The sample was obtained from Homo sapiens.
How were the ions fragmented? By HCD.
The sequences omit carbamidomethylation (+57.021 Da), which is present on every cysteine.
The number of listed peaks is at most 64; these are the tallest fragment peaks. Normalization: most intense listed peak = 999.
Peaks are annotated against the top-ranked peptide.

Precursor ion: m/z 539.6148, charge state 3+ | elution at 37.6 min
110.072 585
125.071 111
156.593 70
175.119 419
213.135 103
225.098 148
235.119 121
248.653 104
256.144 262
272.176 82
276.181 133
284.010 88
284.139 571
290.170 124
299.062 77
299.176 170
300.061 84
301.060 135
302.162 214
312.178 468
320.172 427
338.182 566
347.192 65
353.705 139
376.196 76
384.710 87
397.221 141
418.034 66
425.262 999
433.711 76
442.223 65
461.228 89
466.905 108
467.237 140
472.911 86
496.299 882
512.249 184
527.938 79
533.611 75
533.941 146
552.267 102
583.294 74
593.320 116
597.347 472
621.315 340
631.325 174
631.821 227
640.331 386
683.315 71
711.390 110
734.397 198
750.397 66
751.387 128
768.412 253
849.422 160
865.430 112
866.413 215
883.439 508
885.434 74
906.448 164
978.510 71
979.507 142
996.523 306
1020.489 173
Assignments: y1 at 175.119 | y2 at 312.178 | y2++ at 156.593 | y3 at 425.262 | y3++ at 213.135 | y4 at 496.299 | y4++ at 248.653 | y5 at 597.347 | y5++ at 299.176 | y6 at 711.390 | y7 at 768.412 | y7++ at 384.710 | y8 at 883.439 | y8++ at 442.223 | y9 at 996.523 | y11++ at 640.331 | y12+++ at 472.911 | b3 at 338.182 | b5 at 621.315 | b6 at 734.397 | b7 at 849.422 | b8 at 906.448 | b9 at 1020.489 | y5-H2O++ at 290.170 | y6-H2O++ at 347.192 | y7-H2O at 750.397 | y7-NH3 at 751.387 | y7-NH3++ at 376.196 | y8-H2O at 865.430 | y8-NH3 at 866.413 | y8-NH3++ at 433.711 | y9-H2O at 978.510 | y10-NH3++ at 583.294 | y11-H2O++ at 631.325 | y11-NH3++ at 631.821 | b3-H2O at 320.172 | b10-H2O++ at 552.267 | a5 at 593.320 | precursor-H2O+++ at 533.611 | precursor-NH3+++ at 533.941 | internal SH at 225.098 | internal HP at 235.119 | internal PW-CO at 256.144 | internal PW at 284.139 | internal PWI at 397.221 | internal PWID at 512.249 | internal PWIDGN at 683.315 | imm H at 110.072
Proposed peptide: LSHPWIDGNTALHR
Reliability: 99%
Molecular formula: C72H109N23O20; Precursor mass error: +0.4 ppm; Protein match: Calcium/calmodulin-dependent protein kinase type 1G (CAMK1G, Q96NX5); Residues: 272-285